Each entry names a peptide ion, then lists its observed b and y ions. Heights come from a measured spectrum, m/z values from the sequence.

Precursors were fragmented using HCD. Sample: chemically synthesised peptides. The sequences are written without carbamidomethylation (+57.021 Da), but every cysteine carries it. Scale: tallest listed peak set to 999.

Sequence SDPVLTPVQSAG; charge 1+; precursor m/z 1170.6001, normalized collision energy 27
• 300.119	28 (b3)
• 362.167	89 (y4)
• 399.187	100 (b4)
• 512.271	149 (b5)
• 558.288	999 (y6)
• 613.319	454 (b6)
• 659.336	309 (y7)
• 710.372	31 (b7)
• 772.420	75 (y8)
• 809.440	69 (b8)
• 937.499	71 (b9)
• 968.541	128 (y10)
• 1024.531	38 (b10)
• 1095.568	33 (b11)

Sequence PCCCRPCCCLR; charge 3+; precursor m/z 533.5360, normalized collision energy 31
• 175.119	35 (y1)
• 258.091	63 (b2)
• 367.630	20 (b5++)
• 418.121	11 (b3)
• 433.177	11 (y6++)
• 511.228	18 (y7++)
• 576.187	10 (b8++)
• 591.243	63 (y8++)
• 608.264	11 (y4)
• 656.203	8 (b9++)
• 671.259	451 (y9++)
• 734.253	11 (b5)
• 751.274	999 (y10++)
• 865.348	59 (y6)

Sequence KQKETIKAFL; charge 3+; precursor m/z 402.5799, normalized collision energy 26
• 132.102	999 (y1)
• 193.132	11 (b3++)
• 257.161	66 (b2)
• 257.653	70 (b4++)
• 279.170	152 (y2)
• 308.177	25 (b5++)
• 346.721	45 (y6++)
• 350.207	38 (y3)
• 385.256	49 (b3)
• 411.242	21 (y7++)
• 428.766	103 (b7++)
• 464.285	274 (b8++)
• 475.289	53 (y8++)
• 478.302	360 (y4)
• 514.298	42 (b4)
• 537.819	781 (b9++)
• 539.319	120 (y9++)
• 591.386	215 (y5)
• 615.346	35 (b5)
• 692.434	143 (y6)
• 728.430	107 (b6)
• 821.477	34 (y7)
• 856.525	50 (b7)
• 927.562	15 (b8)

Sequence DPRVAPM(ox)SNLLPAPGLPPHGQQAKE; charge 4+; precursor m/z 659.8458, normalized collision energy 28
• 148.060	88 (y1)
• 276.155	13 (y2)
• 318.677	8 (b6++)
• 392.195	10 (b7++)
• 420.223	23 (y12+++)
• 476.253	18 (y14+++)
• 492.732	28 (b9++)
• 496.251	20 (y9++)
• 513.947	7 (y15+++)
• 539.294	29 (b5)
• 549.274	76 (b10++)
• 603.310	21 (y5)
• 605.816	23 (b11++)
• 629.831	147 (y12++)
• 654.342	55 (b12++)
• 659.684	271 (b19+++)
• 660.331	999 (y6)
• 665.349	11 (y13++)
• 713.875	161 (y14++)
• 770.418	23 (y15++)
• 984.457	19 (b9)
• 991.496	55 (y9)
• 1097.541	19 (b10)
• 1210.625	9 (b11)

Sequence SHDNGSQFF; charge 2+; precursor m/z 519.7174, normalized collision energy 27
• 166.086	771 (y1)
• 225.098	57 (b2)
• 299.614	39 (b6++)
• 313.155	535 (y2)
• 340.125	34 (b3)
• 363.644	41 (b7++)
• 437.178	54 (b8++)
• 454.168	35 (b4)
• 511.190	94 (b5)
• 598.222	168 (b6)
• 726.280	999 (b7)
• 873.349	425 (b8)